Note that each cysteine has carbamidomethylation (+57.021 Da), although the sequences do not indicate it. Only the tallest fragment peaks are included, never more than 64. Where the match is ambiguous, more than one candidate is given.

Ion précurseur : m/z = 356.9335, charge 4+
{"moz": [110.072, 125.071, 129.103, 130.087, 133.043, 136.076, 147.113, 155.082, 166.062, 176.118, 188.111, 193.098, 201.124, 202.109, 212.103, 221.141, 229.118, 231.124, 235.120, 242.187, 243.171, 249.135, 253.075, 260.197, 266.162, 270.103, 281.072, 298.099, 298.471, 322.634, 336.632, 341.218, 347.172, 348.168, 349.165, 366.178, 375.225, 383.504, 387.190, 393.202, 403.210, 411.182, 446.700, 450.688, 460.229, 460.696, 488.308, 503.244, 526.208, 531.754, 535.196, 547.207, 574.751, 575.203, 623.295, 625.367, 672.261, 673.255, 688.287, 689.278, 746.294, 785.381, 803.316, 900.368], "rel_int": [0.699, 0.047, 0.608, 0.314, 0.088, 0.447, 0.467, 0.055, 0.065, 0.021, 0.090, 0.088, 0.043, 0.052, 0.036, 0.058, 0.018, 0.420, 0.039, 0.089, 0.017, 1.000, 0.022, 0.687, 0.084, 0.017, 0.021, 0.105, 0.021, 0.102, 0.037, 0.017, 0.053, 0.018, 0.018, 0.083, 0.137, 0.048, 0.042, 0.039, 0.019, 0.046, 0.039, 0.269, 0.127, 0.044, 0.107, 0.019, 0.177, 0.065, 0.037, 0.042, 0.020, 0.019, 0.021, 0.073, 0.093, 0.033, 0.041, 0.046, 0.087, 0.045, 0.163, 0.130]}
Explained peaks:
m/z 147.113: y1
m/z 260.197: y2
m/z 375.225: y3
m/z 488.308: y4
m/z 625.367: y5
m/z 393.202: y6²⁺
m/z 503.244: y8²⁺
m/z 531.754: y9²⁺
m/z 387.190: y10³⁺
m/z 266.162: b2
m/z 129.103: y1-H2O
m/z 130.087: y1-NH3
m/z 242.187: y2-H2O
m/z 243.171: y2-NH3
m/z 249.135: b2-NH3
m/z 125.071: b2-NH3²⁺
m/z 403.210: b4-NH3
m/z 202.109: b4-NH3²⁺
m/z 460.229: b5-NH3
m/z 623.295: b6-NH3
m/z 460.696: b8-NH3²⁺
m/z 574.751: b10-NH3²⁺
m/z 155.082: int PG
m/z 201.124: int ID-CO
m/z 212.103: int PGG
m/z 229.118: int ID
m/z 235.120: int HP
m/z 270.103: int CH-CO
m/z 298.099: int CH
m/z 366.178: int HID
m/z 411.182: int CHI
m/z 526.208: int CHID
m/z 535.196: int PGGYC
m/z 672.261: int PGGYCH
m/z 110.072: immonium H
m/z 133.043: immonium C(cam)
m/z 136.076: immonium Y
ID: KHPGGYCHIDLK
ID confidence: firm
Close rivals: none close
Monoisotopic mass: 1423.7031 Da
Precursor mass error: +1.3 ppm
Matched intensity: 75%
Cleavages seen: 9 of 11
Protein: Peptide methionine sulfoxide reductase MsrA/MsrB (msrAB, Q9ZMK8)
Position in protein: 178-189

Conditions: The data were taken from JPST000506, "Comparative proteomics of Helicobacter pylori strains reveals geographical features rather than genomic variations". Sample conditions: organism: Helicobacter pylori. Proteolysis: trypsin.